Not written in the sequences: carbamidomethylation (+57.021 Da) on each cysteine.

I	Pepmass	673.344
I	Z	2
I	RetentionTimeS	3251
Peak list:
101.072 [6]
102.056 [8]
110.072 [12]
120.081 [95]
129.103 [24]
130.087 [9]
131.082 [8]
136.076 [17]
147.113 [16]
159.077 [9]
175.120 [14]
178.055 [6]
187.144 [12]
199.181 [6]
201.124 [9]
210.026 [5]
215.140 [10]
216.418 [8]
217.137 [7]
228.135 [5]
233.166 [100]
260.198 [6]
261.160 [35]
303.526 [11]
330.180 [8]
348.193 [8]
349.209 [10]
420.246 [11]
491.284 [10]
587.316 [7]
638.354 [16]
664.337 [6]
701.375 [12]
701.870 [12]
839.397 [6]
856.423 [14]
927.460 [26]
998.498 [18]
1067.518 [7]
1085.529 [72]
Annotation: 120.081 -> imm. F | 129.103 -> y1-H2O | 130.087 -> y1-NH3 | 131.082 -> int(SA-CO) | 147.113 -> y1 | 159.077 -> int(SA) | 201.124 -> int(LS) | 233.166 -> a2 | 261.160 -> b2 | 330.180 -> b3-H2O | 348.193 -> b3 | 349.209 -> y3 | 420.246 -> y4 | 491.284 -> y5 | 638.354 -> y6 | 664.337 -> precursor-H2O²⁺ | 839.397 -> y7-NH3 | 856.423 -> y7 | 927.460 -> y8 | 998.498 -> y9 | 1067.518 -> y10-H2O | 1085.529 -> y10
Proposed peptide: FLSAAW[Dioxidation]FAATTK (confidence 90%)
Modified residues: dioxidation on W6
Share of listed intensity explained: 76%
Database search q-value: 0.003
From protein: DUF1906 domain-containing protein (KB449_26385, A0ABT6TNW7)
Position in protein: 220-231
Measured neutral mass: 1344.673 Da

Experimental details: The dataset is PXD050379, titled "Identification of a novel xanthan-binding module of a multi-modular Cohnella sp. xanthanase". The sample originates from Cohnella sp. Sample details: strain: 56 VKM B-36720; genome: JAZDQE000000000; material: culture supernatant (secretome); extract: in-gel tryptic digest. Digestion was done with trypsin. Spectra were acquired by HCD fragmentation; the instrument was Q Exactive HF.